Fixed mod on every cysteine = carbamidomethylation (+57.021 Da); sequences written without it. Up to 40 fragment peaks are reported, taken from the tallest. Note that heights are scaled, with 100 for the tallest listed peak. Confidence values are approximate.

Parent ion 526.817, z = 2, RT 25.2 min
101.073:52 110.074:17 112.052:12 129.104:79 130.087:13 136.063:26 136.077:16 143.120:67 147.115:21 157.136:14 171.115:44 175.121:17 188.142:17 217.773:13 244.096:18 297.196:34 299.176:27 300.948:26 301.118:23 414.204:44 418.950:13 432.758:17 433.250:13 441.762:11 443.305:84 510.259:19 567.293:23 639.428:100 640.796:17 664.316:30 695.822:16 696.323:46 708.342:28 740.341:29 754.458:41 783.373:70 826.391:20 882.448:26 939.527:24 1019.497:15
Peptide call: LGQDPVPAKK
Estimated confidence: very strong
PTMs: none
Theoretical neutral mass: 1051.6026 Da
Intensity explained: 56%
Cleavages seen: 5 of 9
Order taken from the database: L1-G2, P5-V6, P7-K9
Fragment assignments: 639.428 = y6; 443.305 = y4; 129.104 = y1-18; 143.120 = a2; 101.073 = imm Q; 171.115 = b2; 414.204 = b4; 754.458 = y7; 297.196 = internal PAK; 299.176 = b3; 301.118 = internal GQD; 147.115 = y1; 244.096 = internal QD; 432.758 = y8-18^2+; 130.087 = y1-17; 433.250 = y8-17^2+; 441.762 = y8^2+

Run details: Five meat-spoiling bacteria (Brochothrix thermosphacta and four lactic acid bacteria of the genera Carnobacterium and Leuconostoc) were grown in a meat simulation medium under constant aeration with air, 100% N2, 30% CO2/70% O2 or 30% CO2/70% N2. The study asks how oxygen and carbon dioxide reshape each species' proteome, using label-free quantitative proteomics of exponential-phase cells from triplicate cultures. Sample conditions: material: bacterial cells; medium: meat simulation medium; time: exponential growth phase. Proteolytic enzyme: trypsin. The measurements used Q Exactive HF-X as the mass spectrometer and HCD for fragmentation.